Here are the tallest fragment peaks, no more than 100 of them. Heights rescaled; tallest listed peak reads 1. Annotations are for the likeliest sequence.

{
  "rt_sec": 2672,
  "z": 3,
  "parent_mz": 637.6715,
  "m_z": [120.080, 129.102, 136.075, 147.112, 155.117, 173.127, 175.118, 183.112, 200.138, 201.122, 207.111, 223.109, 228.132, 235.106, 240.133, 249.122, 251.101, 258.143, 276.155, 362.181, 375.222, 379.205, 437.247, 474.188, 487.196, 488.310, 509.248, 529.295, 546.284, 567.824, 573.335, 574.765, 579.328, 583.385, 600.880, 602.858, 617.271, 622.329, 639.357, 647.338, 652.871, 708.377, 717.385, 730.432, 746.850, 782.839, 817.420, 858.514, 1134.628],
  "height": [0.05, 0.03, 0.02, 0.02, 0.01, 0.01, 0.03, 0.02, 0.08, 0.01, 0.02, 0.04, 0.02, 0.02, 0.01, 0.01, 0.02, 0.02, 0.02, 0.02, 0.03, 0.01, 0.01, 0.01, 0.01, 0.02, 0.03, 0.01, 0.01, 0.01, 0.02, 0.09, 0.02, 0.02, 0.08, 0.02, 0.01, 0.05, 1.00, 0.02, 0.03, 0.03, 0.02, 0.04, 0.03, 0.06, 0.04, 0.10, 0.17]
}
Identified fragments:
y1: 147.112
y2: 276.155
y3: 375.222
y4: 488.310
y6: 730.432
y7: 858.514
y9: 1134.628
y9++: 567.824
y11++: 652.871
y12++: 717.385
b2: 228.132
y1-H2O: 129.102
y2-H2O: 258.143
y5-H2O: 583.385
y12-H2O++: 708.377
a2: 200.138
immonium F: 120.080
immonium Y: 136.075
Potential peptides:
#1 NLSYEGLFEKELLVEK (firm, 99%)
Modifications: none | Calculated monoisotopic mass: 1910.0037 Da | Precursor mass error: -5.8 ppm | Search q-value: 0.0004 | From protein: glutaredoxin-dependent peroxiredoxin (PPAR00522_LOCUS1923, A0A7S0UQP9) | Measured neutral mass: 1909.993 Da | Order taken from the database: N1-L2, S3-Y4, G6-L7, F8-E9, E11-L12

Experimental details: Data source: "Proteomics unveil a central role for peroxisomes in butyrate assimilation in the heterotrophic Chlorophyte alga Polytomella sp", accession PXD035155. Sample organism: Polytomella sp. SAG 198.80. Conditions of this sample: strain: SAG 198.80; material: cells; medium: HAP medium with acetate (1 gC/L); time: exponential growth phase. The peptides come from proteins digested with trypsin. Instrument: Q Exactive HF.